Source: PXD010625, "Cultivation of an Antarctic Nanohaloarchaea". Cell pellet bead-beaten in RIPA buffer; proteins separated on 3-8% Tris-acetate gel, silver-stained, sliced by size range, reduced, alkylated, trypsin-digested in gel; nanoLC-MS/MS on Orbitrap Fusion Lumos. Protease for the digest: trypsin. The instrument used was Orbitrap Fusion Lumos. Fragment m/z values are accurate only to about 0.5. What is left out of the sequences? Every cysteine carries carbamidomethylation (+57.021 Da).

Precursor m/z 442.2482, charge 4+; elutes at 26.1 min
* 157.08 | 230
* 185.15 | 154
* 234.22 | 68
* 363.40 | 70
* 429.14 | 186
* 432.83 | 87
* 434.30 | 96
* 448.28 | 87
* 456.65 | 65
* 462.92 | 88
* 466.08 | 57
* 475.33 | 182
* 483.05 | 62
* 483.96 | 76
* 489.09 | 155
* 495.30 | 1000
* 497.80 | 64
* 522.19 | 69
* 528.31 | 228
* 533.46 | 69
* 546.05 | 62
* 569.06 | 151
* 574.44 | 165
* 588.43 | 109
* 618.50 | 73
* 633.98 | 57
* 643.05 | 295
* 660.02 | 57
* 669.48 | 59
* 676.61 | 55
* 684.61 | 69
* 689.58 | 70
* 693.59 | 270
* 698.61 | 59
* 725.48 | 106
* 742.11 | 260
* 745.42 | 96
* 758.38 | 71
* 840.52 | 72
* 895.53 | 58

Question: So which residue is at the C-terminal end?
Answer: That is lysine (K).

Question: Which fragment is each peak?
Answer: {"157.08": "a2", "185.15": "b2", "234.22": "y2", "429.14": "y12+++", "462.92": "y13+++", "475.33": "y5", "495.30": "y14+++", "528.31": "y15+++", "546.05": "y10++", "574.44": "y11++", "588.43": "y6", "633.98": "y12-H2O++", "643.05": "y12++", "693.59": "y13++", "725.48": "y7", "742.11": "y14++", "840.52": "y8"}

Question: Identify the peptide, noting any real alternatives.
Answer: AIVPTHGHLDHIGAISK
Certainty: near certain, 99%

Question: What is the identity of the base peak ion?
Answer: m/z 495.30 is identified as y14+++, representing the last 14 residues (PTHGHLDHIGAISK), charge 3+.